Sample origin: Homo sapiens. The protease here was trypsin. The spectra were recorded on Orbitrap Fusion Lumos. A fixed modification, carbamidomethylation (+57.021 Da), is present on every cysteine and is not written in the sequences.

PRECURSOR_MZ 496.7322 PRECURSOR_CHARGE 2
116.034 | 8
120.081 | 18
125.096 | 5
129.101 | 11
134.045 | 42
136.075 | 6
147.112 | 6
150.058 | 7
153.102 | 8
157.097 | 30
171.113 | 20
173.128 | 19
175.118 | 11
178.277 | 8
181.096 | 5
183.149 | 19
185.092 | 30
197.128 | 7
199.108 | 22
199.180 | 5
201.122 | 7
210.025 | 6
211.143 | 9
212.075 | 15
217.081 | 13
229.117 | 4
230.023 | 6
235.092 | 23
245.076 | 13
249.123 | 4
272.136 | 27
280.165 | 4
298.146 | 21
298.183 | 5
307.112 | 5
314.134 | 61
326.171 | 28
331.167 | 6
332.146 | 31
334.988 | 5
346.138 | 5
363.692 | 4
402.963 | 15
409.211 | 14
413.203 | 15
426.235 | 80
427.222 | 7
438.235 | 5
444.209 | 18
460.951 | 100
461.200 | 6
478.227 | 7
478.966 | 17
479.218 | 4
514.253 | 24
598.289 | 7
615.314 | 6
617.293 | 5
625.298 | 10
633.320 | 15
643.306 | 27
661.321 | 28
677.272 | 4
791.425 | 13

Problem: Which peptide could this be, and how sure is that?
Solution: SPIDTFPTD
Estimated confidence: 0.99

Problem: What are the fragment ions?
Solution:
134.05 → y1
235.09 → y2
332.15 → y3
479.22 → y4
185.09 → b2
413.20 → b4
514.25 → b5
661.32 → b6
116.03 → y1-H2O
217.08 → y2-H2O
314.13 → y3-H2O
461.20 → y4-H2O
677.27 → y6-H2O
280.17 → b3-H2O
643.31 → b6-H2O
157.10 → a2
326.17 → int PID
427.22 → int PIDT
120.08 → F immonium

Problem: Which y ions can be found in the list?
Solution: y1, y2, y3 and y4.

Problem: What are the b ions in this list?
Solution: b2, b4, b5 and b6.

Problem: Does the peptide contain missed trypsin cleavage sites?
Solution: No missed sites.

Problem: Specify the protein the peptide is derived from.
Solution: Prostatic acid phosphatase (ACP3, P15309), residues 48 to 56.